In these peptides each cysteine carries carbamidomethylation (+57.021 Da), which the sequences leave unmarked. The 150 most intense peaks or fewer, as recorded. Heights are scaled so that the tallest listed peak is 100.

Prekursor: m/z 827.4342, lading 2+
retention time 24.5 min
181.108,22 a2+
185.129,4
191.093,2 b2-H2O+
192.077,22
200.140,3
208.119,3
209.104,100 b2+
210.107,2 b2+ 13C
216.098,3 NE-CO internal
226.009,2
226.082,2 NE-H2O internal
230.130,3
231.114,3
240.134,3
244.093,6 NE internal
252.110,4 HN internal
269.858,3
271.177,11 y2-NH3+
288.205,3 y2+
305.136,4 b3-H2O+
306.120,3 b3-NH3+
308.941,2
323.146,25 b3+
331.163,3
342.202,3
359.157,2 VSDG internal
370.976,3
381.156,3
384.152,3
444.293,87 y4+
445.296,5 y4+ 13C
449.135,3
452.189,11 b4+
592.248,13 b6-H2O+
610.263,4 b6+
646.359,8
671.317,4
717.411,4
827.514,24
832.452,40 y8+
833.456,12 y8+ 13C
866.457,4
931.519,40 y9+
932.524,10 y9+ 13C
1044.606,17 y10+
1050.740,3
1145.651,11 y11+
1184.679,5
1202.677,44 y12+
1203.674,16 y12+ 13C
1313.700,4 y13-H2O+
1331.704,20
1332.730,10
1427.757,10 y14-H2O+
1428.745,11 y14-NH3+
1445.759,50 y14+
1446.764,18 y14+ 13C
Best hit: AHNEGTIVSVSDGVIR 0.99
Calculated monoisotopic mass: 1652.8482 Da
Precursor mass error: +3.4 ppm
Bonds covered: 9 of 15
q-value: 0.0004
Specificity: one end was not made by the enzyme
Order not shown by the fragments: A1-H2, S9-D12, G13-V14, I15-R16

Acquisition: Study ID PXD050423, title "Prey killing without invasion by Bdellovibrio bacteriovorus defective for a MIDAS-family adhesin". Proteins were cut into peptides with trypsin. MS instrument: Q Exactive | fragmentation: HCD.